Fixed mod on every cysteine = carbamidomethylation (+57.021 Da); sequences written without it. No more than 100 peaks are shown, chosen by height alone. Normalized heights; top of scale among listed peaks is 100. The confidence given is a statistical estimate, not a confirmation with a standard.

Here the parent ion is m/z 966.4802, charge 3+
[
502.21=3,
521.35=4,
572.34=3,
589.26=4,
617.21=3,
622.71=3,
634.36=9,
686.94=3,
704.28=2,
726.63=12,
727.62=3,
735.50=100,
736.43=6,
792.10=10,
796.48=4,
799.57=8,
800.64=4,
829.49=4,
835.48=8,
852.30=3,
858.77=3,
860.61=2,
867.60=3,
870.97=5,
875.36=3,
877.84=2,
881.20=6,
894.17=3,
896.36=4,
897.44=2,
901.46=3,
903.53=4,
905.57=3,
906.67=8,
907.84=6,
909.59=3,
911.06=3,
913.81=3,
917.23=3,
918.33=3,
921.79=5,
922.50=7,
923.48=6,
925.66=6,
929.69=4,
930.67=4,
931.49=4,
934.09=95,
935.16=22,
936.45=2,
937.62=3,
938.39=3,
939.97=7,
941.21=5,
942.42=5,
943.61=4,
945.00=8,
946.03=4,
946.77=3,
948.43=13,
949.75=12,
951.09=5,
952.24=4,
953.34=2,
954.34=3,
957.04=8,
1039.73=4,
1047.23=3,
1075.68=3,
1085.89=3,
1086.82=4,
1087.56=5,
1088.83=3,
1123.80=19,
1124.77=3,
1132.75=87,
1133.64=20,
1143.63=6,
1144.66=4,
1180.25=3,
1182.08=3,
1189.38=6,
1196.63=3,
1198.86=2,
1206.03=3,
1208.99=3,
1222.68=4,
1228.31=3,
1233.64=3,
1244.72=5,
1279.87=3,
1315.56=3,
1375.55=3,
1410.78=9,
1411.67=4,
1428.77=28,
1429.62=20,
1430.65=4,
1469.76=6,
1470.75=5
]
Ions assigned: {"735.50": "y13^2", "1132.75": "y21^2", "1428.77": "b13", "1429.62": "b13 iso1", "1123.80": "y21-18^2", "726.63": "y13-18^2", "792.10": "y14^2", "1410.78": "b13-18", "634.36": "b5", "835.48": "y15^2", "1143.63": "y10", "1469.76": "y13", "870.97": "y16^2", "1470.75": "y13 iso1", "1411.67": "b13-18 iso1", "1144.66": "y10 iso1", "1315.56": "b12", "502.21": "y4", "704.28": "y6"}
Peptide: DLYELPPEEAASIPQTPTQLSDVIDR (confidence 99%)
PTMs: none
Monoisotopic mass: 2896.4342 Da
Cleavages seen: 8 of 25
Species: Mycobacterium tuberculosis
Order taken from the database: D1-L5, P6-A10, P14-T16, P17-L20, S21-D22, V23-R26

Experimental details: Organism(s): Mycobacterium tuberculosis variant bovis BCG. The sample: strain: BCG; material: membrane vesicles; extract: SDS-PAGE in-gel tryptic digest. Digestion was done with trypsin. Analysis was carried out on LTQ Orbitrap Velos Pro. Fragment tolerance: 0.5 m/z.